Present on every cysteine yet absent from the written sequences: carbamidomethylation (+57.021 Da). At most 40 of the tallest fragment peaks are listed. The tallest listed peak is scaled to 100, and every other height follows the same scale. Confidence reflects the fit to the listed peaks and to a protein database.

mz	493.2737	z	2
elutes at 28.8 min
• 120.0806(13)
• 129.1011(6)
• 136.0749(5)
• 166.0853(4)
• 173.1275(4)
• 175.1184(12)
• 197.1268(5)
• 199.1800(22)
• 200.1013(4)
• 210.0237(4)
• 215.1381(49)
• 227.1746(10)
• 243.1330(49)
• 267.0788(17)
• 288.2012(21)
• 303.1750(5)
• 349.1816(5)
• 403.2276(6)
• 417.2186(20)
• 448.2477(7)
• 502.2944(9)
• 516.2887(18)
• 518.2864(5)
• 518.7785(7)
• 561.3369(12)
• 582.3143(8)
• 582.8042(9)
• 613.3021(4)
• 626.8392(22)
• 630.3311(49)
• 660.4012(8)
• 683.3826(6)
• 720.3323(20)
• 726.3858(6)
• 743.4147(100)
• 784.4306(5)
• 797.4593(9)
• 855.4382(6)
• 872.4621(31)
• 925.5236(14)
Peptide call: LELNVNQR - near certain
Modifications: none; Intensity explained: 57%; Neutral mass: 984.533 Da; Order taken from the database: none
Interpreted peaks: 175.1184: y1+ | 303.1750: y2+ | 417.2186: y3+ | 516.2887: y4+ | 630.3311: y5+ | 743.4147: y6+ | 872.4621: y7+ | 243.1330: b2+ | 613.3021: y5-NH3+ | 726.3858: y6-NH3+ | 855.4382: y7-NH3+ | 215.1381: a2+

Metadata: The peptides come from proteins digested with trypsin. The peptide ions were fragmented by HCD; the mass spectrometer was LTQ Orbitrap Elite.